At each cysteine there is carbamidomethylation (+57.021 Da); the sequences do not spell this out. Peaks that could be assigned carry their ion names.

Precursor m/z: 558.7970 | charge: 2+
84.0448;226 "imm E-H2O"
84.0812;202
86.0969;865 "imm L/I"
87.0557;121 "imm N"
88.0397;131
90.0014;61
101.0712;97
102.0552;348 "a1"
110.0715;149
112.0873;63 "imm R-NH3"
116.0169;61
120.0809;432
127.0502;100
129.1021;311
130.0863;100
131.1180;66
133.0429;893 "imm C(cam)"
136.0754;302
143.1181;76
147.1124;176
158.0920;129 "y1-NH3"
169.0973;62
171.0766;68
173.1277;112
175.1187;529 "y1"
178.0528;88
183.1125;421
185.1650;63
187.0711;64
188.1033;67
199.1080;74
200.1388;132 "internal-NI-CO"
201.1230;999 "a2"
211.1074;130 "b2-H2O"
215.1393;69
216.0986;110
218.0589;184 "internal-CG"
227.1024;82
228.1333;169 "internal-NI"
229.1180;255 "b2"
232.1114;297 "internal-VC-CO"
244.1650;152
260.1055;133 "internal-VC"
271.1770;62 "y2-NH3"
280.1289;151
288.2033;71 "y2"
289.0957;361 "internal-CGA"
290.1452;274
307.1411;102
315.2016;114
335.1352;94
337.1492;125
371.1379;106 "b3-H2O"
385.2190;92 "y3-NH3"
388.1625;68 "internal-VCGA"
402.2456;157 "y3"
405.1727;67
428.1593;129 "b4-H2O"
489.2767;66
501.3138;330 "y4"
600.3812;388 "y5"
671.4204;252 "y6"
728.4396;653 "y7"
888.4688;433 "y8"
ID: EVCGAVVNIR 0.99
Mods: only the fixed ones | Explained intensity: 65% | Protein match: Eukaryotic translation initiation factor 4E type 1B (Eif4e1b, Q3UTA9) | Location: 176-185 | Order not shown by the fragments: E1-V2

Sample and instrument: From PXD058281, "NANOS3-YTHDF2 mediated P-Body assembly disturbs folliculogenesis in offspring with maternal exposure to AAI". The sample analysed here came from Mus musculus. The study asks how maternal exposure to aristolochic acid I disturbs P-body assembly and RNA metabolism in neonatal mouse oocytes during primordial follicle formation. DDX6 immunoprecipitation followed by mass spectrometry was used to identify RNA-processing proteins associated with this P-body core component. The sample: extract: DDX6 immunoprecipitation. Proteolysis: trypsin. The measurements used Q Exactive HF as the mass spectrometer and HCD for fragmentation.